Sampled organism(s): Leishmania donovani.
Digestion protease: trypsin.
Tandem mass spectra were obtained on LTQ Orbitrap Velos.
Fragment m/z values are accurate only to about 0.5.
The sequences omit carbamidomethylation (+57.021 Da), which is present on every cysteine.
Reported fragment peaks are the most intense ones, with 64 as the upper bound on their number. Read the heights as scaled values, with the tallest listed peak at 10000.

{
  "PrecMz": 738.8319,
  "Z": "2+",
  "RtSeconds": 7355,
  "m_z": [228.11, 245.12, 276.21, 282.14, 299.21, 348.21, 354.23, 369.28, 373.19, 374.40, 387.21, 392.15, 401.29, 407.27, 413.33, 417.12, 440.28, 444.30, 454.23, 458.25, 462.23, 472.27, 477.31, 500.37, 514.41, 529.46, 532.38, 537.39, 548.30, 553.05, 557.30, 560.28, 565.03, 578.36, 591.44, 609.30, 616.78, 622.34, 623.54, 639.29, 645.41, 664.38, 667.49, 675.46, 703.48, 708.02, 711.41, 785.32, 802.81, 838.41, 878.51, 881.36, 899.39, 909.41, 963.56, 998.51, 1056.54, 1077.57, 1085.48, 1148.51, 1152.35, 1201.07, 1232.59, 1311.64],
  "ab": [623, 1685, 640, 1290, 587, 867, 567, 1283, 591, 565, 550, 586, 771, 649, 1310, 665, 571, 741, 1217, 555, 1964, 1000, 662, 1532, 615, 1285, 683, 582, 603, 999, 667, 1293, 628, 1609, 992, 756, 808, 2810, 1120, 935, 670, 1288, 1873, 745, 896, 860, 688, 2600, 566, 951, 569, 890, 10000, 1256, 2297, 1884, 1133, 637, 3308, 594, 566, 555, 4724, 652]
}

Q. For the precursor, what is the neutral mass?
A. It is 1475.649 Da, since (m/z − 1.00728) × 2 gives that value.

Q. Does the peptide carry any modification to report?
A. None to report.

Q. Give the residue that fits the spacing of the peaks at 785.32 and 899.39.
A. Gap 114.07: asparagine (N), residue mass 114.04.

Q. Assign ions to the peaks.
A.
  276.21 y2
  462.23 y4
  622.34 y5
  785.32 y6
  899.39 y7
  998.51 y8
  1085.48 y9
  1232.59 y10
  616.78 y10(2+)
  245.12 b2
  392.15 b3
  578.36 b5
  387.21 y3-H2O
  444.30 y4-H2O
  881.36 y7-H2O
  228.11 b2-NH3
  560.28 b5-H2O
  675.46 b6-NH3
  838.41 b7-NH3
  664.38 a6
  623.54 y5 13C

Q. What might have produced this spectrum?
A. LMFSVNYCGEEK (0.99)

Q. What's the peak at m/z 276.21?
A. m/z 276.21 = y2; the last 2 residues (EK), charge 1+.

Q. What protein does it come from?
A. Heat shock protein 110, putative (LDBPK_181350, E9BDW6), residues 99 to 110; it is shared, with other genes numbering 3.

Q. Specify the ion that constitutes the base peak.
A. Ion y7 is the peak at m/z 899.39: the last 7 residues (NYCGEEK), charge 1+.

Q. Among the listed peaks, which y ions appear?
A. y2, y4, y5, y6, y7, y8, y9 and y10.